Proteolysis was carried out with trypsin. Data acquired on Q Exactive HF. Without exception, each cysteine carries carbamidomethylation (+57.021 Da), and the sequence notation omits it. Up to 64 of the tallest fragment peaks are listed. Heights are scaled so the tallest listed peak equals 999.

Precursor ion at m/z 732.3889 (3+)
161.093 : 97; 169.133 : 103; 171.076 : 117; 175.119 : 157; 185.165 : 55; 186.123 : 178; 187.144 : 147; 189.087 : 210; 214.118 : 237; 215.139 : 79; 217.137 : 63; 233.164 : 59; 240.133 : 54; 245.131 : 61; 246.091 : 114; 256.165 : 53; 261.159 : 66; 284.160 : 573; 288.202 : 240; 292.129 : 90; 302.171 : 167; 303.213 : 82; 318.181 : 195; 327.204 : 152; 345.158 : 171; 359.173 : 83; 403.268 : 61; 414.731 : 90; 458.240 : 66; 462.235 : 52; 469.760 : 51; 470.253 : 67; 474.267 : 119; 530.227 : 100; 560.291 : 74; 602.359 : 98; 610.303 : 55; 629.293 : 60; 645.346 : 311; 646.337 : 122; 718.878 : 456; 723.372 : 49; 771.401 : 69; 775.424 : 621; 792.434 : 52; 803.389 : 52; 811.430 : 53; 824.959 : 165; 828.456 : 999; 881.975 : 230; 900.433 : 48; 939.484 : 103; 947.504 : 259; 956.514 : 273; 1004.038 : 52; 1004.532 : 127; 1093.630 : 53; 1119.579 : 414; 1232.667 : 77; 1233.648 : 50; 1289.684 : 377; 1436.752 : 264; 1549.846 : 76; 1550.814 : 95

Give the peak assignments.
y1 +R (175.119); y2 +I (288.202); y4 +GE (474.267); y5 +K (602.359); y7 +PE (828.456); y7^2 (414.731); y8 +Q (956.514); y9 +Y (1119.579); y9^2 (560.291); y10 +L (1232.667); y11 +G (1289.684); y11^2 (645.346); y12 +F (1436.752); y12^2 (718.878); y13 +L (1549.846); y13^2 (775.424); y14^2 +V (824.959); y15^2 +N (881.975); y16^2 +M (947.504); y17^2 +L (1004.038); b2 +ST (189.087); b3 +L (302.171); y7-NH3 (811.430); y8-NH3 (939.484); y8-H2O^2 (469.760); y8-NH3^2 (470.253); b2-H2O (171.076); b3-H2O (284.160); b5-NH3 (530.227); b6-NH3 (629.293); a2 (161.093); int. KG (186.123); int. TL-CO (187.144); int. NV (214.118); int. TL (215.139); int. LM-CO (217.137); int. LF-CO (233.164); int. LM (245.131); int. MN (246.091); int. LF (261.159); int. YQ (292.129); int. LFG (318.181); int. NVL (327.204); int. MNV (345.158); int. LMN (359.173); int. LMNV (458.240); int. GLYQ (462.235)

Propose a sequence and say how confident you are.
STLMNVLFGLYQPEKGEIR
Estimated probability: 0.99
Alternative assignments: nothing close

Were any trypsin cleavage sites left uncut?
Cleavage did not occur after K15; the total is 1.

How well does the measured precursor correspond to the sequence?
m/z (calc) = 732.3892; error = -0.3 ppm.

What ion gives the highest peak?
m/z 828.456 is labelled y7, which refers to the last 7 residues (PEKGEIR), charge 1+.

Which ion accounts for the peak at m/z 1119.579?
The ion y9 gives the peak at m/z 1119.579; it corresponds to the last 9 residues (YQPEKGEIR), charge 1+.